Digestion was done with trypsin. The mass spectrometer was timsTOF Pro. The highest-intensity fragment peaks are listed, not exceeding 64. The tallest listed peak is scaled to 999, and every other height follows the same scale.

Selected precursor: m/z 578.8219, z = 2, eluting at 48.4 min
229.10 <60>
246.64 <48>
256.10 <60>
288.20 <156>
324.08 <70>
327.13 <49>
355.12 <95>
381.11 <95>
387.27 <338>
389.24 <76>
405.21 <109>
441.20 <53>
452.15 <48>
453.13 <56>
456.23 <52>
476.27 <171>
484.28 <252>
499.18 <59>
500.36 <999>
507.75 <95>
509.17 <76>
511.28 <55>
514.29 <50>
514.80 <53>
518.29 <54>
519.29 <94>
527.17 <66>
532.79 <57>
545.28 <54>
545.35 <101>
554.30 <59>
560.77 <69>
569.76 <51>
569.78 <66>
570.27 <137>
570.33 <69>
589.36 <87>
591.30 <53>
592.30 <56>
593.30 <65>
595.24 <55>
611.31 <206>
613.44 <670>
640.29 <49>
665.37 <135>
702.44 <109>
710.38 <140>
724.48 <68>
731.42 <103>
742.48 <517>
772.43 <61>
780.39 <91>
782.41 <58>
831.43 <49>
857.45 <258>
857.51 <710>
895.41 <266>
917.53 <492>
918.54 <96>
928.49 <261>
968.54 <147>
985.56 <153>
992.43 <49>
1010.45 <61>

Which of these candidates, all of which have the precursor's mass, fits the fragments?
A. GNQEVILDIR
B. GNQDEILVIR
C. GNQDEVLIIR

GNQDEILVIR (B). The b and y ion matches total 3 for A, 7 for B and 5 for C.

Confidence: very strong, 99%
Peak labels: y4+ at 500.36, y7+ at 857.51, y5+ at 613.44, y6+ at 742.48, y3+ at 387.27, y8-H2O++ at 484.28, y2+ at 288.20, y8+ at 985.56, y8-NH3+ at 968.54, y6-H2O+ at 724.48, b5-NH3+ at 527.17